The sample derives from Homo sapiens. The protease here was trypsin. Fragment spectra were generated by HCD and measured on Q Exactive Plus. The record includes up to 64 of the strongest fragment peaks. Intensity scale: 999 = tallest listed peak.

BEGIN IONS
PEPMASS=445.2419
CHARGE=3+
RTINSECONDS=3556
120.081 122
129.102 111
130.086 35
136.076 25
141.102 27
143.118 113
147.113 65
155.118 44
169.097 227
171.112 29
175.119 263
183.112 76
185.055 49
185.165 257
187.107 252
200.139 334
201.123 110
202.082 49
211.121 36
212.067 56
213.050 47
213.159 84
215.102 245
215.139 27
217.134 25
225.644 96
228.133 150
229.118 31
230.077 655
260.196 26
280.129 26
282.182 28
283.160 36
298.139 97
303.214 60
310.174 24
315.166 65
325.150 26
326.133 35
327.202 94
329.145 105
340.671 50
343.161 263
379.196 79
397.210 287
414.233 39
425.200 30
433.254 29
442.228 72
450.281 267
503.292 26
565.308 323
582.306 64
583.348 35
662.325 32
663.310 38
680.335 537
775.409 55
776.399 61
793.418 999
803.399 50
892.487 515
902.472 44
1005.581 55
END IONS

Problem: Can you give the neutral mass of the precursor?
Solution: It is 1332.704 Da, since (m/z − 1.00728) × 3 gives that value.

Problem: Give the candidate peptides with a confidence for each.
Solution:
* VDNLVLDDFKR, 0.99

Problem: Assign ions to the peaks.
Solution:
- imm F, 120.081
- y1, 175.119
- internal LV-CO, 185.165
- a2, 187.107
- internal NL-CO, 200.139
- internal LD-CO, 201.123
- internal DN-CO, 202.082
- internal LV, 213.159
- b2, 215.102
- y3-NH3²⁺, 217.134
- y3²⁺, 225.644
- internal NL, 228.133
- internal LD, 229.118
- internal DN, 230.077
- y4²⁺, 283.160
- y2, 303.214
- internal NLV, 327.202
- b3, 329.145
- y5²⁺, 340.671
- internal DNL, 343.161
- y6²⁺, 397.210
- a4, 414.233
- b4-NH3, 425.200
- y3-NH3, 433.254
- b4, 442.228
- y3, 450.281
- y8²⁺, 503.292
- y4, 565.308
- y5-H2O, 662.325
- y5-NH3, 663.310
- y5, 680.335
- y6-H2O, 775.409
- y6-NH3, 776.399
- y6, 793.418
- y7, 892.487